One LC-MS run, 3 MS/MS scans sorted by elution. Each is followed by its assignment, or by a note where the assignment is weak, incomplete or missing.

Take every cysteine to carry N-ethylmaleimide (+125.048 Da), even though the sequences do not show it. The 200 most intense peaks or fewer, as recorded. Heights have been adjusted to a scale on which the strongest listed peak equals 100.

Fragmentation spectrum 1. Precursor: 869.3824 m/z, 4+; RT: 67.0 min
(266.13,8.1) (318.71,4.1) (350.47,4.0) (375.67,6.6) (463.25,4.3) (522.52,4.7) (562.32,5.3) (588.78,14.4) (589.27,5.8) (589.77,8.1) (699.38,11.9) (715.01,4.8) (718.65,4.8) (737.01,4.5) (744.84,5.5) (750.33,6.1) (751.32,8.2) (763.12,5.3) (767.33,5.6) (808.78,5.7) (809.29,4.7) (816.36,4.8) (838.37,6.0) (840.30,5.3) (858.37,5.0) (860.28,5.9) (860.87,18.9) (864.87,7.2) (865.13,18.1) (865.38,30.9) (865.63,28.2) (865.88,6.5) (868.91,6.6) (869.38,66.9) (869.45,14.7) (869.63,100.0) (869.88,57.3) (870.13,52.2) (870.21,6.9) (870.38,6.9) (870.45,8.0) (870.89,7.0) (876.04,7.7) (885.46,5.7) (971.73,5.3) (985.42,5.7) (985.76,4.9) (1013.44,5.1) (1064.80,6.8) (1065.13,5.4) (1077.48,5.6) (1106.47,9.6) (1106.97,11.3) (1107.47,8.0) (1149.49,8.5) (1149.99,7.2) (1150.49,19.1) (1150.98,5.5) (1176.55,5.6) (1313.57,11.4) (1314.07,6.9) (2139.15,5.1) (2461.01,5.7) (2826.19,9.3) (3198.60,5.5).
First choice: none found
Neutral mass: 3473.500 Da

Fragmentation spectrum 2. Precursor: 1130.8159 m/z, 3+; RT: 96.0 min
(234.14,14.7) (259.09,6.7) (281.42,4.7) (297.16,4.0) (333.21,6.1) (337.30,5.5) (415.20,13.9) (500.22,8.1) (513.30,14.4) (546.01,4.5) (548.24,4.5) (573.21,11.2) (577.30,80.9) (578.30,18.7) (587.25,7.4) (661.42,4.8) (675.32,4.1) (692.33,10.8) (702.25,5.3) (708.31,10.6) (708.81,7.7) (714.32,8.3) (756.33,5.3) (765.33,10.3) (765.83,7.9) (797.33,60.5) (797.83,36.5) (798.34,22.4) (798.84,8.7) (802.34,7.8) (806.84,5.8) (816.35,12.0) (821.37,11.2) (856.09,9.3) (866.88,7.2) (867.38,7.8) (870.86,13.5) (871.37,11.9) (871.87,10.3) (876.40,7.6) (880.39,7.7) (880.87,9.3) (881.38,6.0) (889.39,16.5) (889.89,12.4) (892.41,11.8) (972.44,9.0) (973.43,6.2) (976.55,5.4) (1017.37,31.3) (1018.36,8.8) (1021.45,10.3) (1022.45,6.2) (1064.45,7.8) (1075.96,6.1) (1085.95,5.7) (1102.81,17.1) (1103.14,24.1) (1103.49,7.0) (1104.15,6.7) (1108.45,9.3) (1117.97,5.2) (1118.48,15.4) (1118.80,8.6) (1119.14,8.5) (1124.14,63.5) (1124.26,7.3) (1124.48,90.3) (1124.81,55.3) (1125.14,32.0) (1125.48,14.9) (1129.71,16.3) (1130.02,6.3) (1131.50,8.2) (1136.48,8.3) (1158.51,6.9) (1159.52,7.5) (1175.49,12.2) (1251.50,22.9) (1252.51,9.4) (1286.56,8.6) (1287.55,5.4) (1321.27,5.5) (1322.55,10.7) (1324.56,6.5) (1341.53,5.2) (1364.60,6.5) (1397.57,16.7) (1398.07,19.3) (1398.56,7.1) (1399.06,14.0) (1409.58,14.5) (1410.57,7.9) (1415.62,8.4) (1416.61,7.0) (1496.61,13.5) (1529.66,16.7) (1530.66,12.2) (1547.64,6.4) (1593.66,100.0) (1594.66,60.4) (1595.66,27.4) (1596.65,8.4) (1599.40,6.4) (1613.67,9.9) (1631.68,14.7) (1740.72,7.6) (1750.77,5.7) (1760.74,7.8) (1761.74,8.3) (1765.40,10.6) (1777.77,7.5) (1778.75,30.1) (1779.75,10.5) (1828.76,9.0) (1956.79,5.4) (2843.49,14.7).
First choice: unassigned
Neutral mass: 3389.426 Da
Part of the spectrum fits: QPAYGSQKEGEQEESFPSSADDEAEDPM[Oxidation]VSK (3+, m/z 1130.15): y2 234.14, b3 297.16, y3 333.21, y5 577.30, y6 692.33, y7 821.37, y8 892.41, y9 1021.45, y10 1136.48, y11 1251.50, y12 1322.55, y13 1409.58, y14 1496.61, y15 1593.66, y16 1740.72, y18 1956.79

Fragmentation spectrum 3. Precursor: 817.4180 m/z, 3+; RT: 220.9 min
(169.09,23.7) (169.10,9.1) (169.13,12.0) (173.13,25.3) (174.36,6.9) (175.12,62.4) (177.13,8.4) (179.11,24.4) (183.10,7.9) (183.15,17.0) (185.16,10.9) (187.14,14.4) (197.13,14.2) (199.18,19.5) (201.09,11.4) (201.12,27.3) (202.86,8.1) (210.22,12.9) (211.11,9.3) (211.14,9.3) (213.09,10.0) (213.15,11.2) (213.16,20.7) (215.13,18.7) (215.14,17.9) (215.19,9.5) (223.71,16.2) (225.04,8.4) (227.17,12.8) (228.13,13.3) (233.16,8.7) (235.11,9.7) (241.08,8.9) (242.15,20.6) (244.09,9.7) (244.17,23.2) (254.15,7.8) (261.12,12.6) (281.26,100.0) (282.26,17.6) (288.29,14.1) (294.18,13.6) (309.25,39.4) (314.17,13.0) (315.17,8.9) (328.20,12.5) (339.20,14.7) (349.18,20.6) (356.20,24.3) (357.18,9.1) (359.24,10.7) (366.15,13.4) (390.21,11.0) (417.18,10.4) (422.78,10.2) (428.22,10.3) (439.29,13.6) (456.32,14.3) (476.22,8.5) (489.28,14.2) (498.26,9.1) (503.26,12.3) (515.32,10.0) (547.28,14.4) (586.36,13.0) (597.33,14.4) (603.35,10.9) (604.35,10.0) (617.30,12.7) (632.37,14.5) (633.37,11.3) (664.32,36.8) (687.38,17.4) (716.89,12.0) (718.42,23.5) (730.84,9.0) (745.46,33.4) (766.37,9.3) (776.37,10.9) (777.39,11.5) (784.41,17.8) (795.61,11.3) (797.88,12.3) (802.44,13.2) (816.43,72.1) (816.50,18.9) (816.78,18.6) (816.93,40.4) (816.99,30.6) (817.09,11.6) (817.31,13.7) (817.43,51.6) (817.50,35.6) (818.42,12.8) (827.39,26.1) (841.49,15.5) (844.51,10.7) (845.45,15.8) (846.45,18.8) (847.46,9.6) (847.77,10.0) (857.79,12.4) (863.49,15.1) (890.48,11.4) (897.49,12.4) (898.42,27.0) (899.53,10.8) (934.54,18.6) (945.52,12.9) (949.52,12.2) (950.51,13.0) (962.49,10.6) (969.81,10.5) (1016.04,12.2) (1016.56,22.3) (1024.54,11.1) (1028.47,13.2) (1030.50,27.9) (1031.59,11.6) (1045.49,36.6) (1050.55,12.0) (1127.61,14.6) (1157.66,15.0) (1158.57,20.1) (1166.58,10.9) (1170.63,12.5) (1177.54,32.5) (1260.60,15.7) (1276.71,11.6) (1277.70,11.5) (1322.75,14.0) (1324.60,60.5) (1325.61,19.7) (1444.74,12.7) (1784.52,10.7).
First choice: none found
Neutral mass: 2449.232 Da

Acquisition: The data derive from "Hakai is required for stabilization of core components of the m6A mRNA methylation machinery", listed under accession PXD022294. The sample material stems from Drosophila melanogaster. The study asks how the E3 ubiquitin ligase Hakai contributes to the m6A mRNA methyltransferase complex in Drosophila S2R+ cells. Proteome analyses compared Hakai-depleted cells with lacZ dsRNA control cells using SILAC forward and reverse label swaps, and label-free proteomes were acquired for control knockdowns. Recorded for this sample: strain: S2R+; material: cells; genotype: control knockdown (lacZ dsRNA). Enzyme: trypsin. Instrument: Q Exactive Plus, HCD.